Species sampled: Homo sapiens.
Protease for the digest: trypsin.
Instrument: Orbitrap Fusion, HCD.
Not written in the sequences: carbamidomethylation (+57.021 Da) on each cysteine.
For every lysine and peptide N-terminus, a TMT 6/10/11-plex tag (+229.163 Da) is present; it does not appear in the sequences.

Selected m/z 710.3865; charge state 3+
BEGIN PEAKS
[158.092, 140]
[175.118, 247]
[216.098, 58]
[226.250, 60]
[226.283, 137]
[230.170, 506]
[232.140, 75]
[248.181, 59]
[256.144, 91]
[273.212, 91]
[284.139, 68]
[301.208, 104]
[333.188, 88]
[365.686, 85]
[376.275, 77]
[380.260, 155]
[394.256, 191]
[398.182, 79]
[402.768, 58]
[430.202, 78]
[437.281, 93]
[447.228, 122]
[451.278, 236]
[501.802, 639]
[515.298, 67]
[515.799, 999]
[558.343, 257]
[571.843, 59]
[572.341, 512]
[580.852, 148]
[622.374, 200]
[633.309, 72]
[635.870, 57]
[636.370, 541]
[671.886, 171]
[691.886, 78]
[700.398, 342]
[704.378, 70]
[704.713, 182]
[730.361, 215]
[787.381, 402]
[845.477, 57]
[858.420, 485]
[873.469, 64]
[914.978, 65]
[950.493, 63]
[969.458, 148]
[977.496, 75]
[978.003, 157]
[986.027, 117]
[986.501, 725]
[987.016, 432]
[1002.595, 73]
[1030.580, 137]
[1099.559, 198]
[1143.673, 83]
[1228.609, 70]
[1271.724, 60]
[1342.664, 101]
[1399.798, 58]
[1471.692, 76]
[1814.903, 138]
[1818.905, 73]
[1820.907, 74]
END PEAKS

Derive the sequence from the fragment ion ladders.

Given a precursor m/z of 710.3865 and a charge of 3+, the neutral mass equals 2128.138 Da.

y series, reading in from the C-terminus, initial value water plus a proton (19.018):
y1 175.118: +156.100 = R
y2 232.140: +57.022 = G
y3 333.188: +101.048 = T
y4 447.228: +114.040 = N
y5 633.309: +186.081 = W
y6 730.361: +97.052 = P
y7 787.381: +57.020 = G
y8 858.420: +71.039 = A
y10 1099.559: +241.139 = a gap consistent with L/I + Q
y11 1228.609: +129.050 = E
y13 1471.692: +243.083 = a gap consistent with D + Q, or E + N, or G + W
Final y -> MH+: 657.45 = a gap consistent with A + K(+229.16), after taking off the terminal +229.16

The b-ion series, read from the N-terminus, with a start of 1.007 (one proton):
b1 301.208: +300.201 = A with the terminal +229.16
b 1030.580: +729.372 = a stretch that the mass alone does not identify
b 1143.673: +113.093 = L/I
b 1271.724: +128.051 = Q
b 1399.798: +128.074 = a gap consistent with Q, or A + G

From b 301.208, y 1471.692 and the neutral mass: 357.25 = K(+229.16)

That gives AK[243.083 Da]ELQAGPWNTGR; these steps do not settle the rest. I and L are not distinguished.

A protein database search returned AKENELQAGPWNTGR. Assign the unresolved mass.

243.083 Da is EN, whose residues add up to 243.086.
The peptide's calculated mass is 2128.143 Da.

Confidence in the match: high
Fragment ions:
- y1-NH3, 158.09
- y1, 175.12
- internal-NT, 216.10
- cleaved tag, 230.17
- y2, 232.14
- internal-PW-CO, 256.14
- a1, 273.21
- internal-PW, 284.14
- b1, 301.21
- y3, 333.19
- y6(2+), 365.69
- b3(2+), 394.26
- internal-PWN, 398.18
- y4-NH3, 430.20
- y4, 447.23
- b4(2+), 451.28
- b5(2+), 515.80
- b6(2+), 572.34
- y5, 633.31
- b7(2+), 636.37
- b8(2+), 671.89
- b9-NH3(2+), 691.89
- b9(2+), 700.40
- prec-H2O(3+), 704.38
- prec-NH3(3+), 704.71
- y6, 730.36
- y7, 787.38
- y8, 858.42
- y14(2+), 914.98
- y9-NH3, 969.46
- a5, 1002.60
- b5, 1030.58
- y10, 1099.56
- b6, 1143.67
- y11, 1228.61
- b7, 1271.72
- b9, 1399.80
- y13, 1471.69